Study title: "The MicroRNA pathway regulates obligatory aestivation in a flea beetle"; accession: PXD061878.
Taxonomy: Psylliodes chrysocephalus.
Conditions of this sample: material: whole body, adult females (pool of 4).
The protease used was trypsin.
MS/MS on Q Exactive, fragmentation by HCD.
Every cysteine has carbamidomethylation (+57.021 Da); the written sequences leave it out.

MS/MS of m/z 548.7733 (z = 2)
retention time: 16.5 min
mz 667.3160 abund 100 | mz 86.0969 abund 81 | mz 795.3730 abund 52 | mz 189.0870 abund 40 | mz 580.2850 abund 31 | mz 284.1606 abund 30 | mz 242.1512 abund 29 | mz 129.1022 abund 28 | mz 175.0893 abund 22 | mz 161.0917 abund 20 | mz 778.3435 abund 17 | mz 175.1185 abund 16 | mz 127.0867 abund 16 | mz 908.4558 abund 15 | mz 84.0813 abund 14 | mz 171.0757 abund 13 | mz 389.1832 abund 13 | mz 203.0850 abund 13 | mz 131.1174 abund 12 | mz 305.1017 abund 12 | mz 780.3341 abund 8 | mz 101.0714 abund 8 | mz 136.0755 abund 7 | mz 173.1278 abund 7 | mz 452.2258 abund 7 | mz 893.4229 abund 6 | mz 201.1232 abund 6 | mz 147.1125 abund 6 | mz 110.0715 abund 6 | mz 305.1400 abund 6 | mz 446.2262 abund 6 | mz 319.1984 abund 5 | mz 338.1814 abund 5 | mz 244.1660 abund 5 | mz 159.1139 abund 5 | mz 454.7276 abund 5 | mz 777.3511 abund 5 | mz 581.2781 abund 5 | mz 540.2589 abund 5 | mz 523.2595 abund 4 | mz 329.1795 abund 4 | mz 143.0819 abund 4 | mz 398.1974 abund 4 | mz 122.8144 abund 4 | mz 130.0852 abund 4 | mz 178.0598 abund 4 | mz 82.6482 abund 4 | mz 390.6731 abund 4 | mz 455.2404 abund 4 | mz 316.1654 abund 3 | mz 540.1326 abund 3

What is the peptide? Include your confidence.
1) TSLQSGANYR	confident

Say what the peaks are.
86.0969 is imm(L/I), 101.0714 is imm(Q), 136.0755 is imm(Y), 161.0917 is a2+, 171.0757 is b2-H2O+, 173.1278 is SL-CO internal, 175.1185 is y1+, 189.0870 is b2+, 201.1232 is SL internal, 242.1512 is LQ internal, 284.1606 is b3-H2O+, 329.1795 is SLQ internal, 338.1814 is y2+, 389.1832 is y7-H2O++, 452.2258 is y3+, 454.7276 is y8++, 523.2595 is y4+, 540.2589 is parent-NH3++, 580.2850 is y5+, 667.3160 is y6+, 778.3435 is y7-NH3+, 795.3730 is y7+, 908.4558 is y8+

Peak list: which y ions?
y1, y2, y3, y4, y5, y6, y7 and y8.